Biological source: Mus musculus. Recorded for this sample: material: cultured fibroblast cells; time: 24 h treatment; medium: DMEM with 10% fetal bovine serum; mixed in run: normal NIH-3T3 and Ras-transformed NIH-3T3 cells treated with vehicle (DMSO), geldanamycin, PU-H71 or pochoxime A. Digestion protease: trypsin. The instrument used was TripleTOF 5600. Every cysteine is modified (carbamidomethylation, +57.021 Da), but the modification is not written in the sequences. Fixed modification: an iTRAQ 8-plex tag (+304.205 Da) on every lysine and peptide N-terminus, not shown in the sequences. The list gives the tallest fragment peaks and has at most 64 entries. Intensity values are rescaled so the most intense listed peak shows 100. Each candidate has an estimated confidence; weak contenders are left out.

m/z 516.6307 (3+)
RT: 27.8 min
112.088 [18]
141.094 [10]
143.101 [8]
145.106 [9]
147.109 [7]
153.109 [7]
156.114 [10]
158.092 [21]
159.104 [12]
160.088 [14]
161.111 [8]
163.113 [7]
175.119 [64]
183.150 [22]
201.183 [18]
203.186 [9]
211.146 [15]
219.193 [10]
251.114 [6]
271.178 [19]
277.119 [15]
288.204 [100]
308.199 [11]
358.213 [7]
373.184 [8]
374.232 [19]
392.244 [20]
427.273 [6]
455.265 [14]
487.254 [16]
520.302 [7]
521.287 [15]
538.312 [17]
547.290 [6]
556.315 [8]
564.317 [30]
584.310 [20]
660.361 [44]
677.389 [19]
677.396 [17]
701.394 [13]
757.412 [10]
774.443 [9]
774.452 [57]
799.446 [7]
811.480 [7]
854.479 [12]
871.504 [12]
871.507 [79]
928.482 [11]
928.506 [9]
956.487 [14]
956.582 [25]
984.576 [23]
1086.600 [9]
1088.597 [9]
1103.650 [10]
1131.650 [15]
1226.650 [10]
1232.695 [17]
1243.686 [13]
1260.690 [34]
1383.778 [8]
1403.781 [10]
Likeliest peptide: SERPPIFEIR
How sure: 99%
Alternatives: n/a
Modifications: only the fixed ones
Mass error: -4.6 ppm
Explained intensity: 64%
Backbone bonds with an ion: 9 of 9
Species: Mus musculus
Peaks accounted for:
m/z 112.09: Imm-R-17
m/z 158.09: y1-17
m/z 175.12: y1
m/z 183.15: int PI-28
m/z 211.15: int PI
m/z 271.18: y2-17
m/z 277.12: int FE
m/z 288.20: y2
m/z 308.20: int PPI
m/z 358.21: int PIF
m/z 392.24: b1
m/z 455.27: int PPIF
m/z 487.25: int PIFE
m/z 521.29: b2
m/z 547.29: y4-17
m/z 564.32: y4
m/z 584.31: int PPIFE
m/z 660.36: b3-17
m/z 677.39: b3
m/z 677.40: y5
m/z 757.41: b4-17
m/z 774.44: b4
m/z 774.45: y6
m/z 854.48: b5-17
m/z 871.50: b5
m/z 956.58: a6
m/z 984.58: b6
m/z 1103.65: a7
m/z 1131.65: b7
m/z 1232.70: a8
m/z 1260.69: b8